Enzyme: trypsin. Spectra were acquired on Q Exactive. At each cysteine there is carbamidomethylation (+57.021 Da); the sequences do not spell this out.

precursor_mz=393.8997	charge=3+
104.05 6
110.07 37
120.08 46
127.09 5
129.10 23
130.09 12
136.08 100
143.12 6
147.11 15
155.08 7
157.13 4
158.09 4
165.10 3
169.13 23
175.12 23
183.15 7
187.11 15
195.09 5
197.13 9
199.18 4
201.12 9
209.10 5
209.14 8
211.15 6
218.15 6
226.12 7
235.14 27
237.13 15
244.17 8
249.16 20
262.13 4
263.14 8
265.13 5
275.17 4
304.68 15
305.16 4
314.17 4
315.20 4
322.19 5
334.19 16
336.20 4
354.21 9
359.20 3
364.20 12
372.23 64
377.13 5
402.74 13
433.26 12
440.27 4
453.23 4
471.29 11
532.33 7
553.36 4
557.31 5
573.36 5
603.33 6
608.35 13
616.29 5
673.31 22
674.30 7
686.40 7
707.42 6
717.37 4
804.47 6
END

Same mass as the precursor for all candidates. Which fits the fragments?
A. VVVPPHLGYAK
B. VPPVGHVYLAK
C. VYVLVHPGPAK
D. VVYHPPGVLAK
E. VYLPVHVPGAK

Option E, VYLPVHVPGAK. Matched b and y ions by option: 3 for A, 4 for B, 6 for C, 3 for D and 12 for E.

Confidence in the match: firm, 99%
Annotated peaks:
147.11,y1
218.15,y2
275.17,y3
372.23,y4
471.29,y5
608.35,y6
304.68,y6(2+)
707.42,y7
354.21,y7(2+)
804.47,y8
402.74,y8(2+)
263.14,b2
129.10,y1-H2O
130.09,y1-NH3
201.12,y2-NH3
235.14,a2
127.09,internal PG-CO
155.08,internal PG
169.13,internal PV-CO
183.15,internal LP-CO
197.13,internal PV
209.14,internal VH-CO
211.15,internal LP
226.12,internal PGA
237.13,internal VH
334.19,internal PVH
336.20,internal VHV
433.26,internal PVHV
110.07,H immonium
136.08,Y immonium